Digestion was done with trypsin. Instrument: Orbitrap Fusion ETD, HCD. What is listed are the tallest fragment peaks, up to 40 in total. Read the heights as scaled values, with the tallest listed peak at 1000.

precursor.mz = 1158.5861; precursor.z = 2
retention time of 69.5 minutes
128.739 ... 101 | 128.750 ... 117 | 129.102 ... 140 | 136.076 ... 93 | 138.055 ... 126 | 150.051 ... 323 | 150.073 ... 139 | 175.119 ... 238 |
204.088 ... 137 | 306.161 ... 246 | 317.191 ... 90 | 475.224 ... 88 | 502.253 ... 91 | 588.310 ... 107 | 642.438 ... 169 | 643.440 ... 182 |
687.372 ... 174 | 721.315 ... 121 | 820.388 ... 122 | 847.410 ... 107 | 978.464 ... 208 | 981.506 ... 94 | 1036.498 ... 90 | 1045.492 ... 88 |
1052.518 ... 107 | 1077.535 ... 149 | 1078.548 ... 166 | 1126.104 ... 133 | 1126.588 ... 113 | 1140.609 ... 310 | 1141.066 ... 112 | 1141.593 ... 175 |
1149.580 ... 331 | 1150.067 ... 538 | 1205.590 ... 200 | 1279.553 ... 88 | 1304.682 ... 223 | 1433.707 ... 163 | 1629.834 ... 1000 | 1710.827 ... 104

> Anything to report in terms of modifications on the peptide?
Nope.

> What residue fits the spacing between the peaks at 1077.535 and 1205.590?
Peak-to-peak difference 128.055; matches glutamine (Q), residue mass 128.059.

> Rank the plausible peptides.
VLSDSGKPVEVQVSAVWNDMR [99%]

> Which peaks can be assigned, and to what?
1629.83: y14 | 1150.07: parent-NH3(2+) | 1149.58: parent-H2O(2+) | 306.16: y2 | 175.12: y1 | 1304.68: y11 | 978.46: y8 | 1205.59: y10 | 687.37: b7 | 1433.71: y12 | 1077.54: y9 | 820.39: y6 | 721.32: y5 | 1052.52: y19(2+) | 502.25: b5

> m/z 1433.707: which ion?
The identity of the m/z 1433.707 peak is y12: the last 12 residues (EVQVSAVWNDMR), charge 1+.

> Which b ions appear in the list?
b5 and b7.

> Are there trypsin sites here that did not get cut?
Zero.

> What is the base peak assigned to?
Ion y14 is the peak at m/z 1629.834: the last 14 residues (PVEVQVSAVWNDMR), charge 1+.